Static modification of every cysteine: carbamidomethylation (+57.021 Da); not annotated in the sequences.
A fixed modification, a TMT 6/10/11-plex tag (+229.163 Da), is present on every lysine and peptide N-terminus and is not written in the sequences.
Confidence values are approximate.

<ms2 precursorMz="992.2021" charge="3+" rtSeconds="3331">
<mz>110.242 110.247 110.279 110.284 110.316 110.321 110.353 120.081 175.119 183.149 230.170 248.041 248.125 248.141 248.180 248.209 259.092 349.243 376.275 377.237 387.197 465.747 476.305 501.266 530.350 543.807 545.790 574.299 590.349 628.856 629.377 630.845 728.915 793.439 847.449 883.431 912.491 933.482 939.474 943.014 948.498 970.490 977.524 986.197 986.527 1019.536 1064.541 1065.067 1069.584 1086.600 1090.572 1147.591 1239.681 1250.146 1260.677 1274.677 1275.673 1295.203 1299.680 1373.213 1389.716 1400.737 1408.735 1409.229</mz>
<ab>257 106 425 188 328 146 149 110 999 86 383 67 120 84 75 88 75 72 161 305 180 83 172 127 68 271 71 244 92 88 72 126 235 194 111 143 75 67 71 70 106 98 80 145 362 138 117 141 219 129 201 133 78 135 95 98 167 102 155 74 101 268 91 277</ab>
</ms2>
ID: FVNQETAAGLEESLGLPLAVYRPDR (confident)
Formula: C130[13C]4H213N34[15N]O41; Calculated monoisotopic mass: 2973.5763 Da; Precursor mass error: +2.8 ppm; Explained intensity: 55%; Bond coverage: 15 of 24; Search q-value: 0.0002; Precursor neutral mass: 2973.584 Da
Ion assignments: 175.119 -> y1 +R; 387.197 -> y3 +PD; 1086.600 -> y9; 543.807 -> y9^2+; 628.856 -> y11^2+ +GL; 728.915 -> y13^2+ +SL; 793.439 -> y14^2+ +E; 943.014 -> y17^2+ +GLE; 1250.146 -> y23^2+; 1299.680 -> y24^2+ +V; 377.237 -> b1 +F; 476.305 -> b2 +V; 590.349 -> b3 +N; 847.449 -> b5 +QE; 948.498 -> b6 +T; 1019.536 -> b7 +A; 1090.572 -> b8 +A; 1147.591 -> b9 +G; 1260.677 -> b10 +L; 1389.716 -> b11 +E; 1400.737 -> b24^2+; 1069.584 -> y9-NH3; 1239.681 -> y11-NH3; 349.243 -> a1; 986.197 -> precursor-H2O^3+; 986.527 -> precursor-NH3^3+; 259.092 -> internal-EE; 120.081 -> immonium F; 230.170 -> cleaved tag

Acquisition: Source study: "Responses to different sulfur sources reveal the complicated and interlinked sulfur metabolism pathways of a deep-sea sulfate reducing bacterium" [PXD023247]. The sample is from Oceanidesulfovibrio marinus. Sample details: run type: fraction series; strain: CS1; material: cells. Protease used: trypsin. MS2 spectra: HCD, acquired on Q Exactive Plus.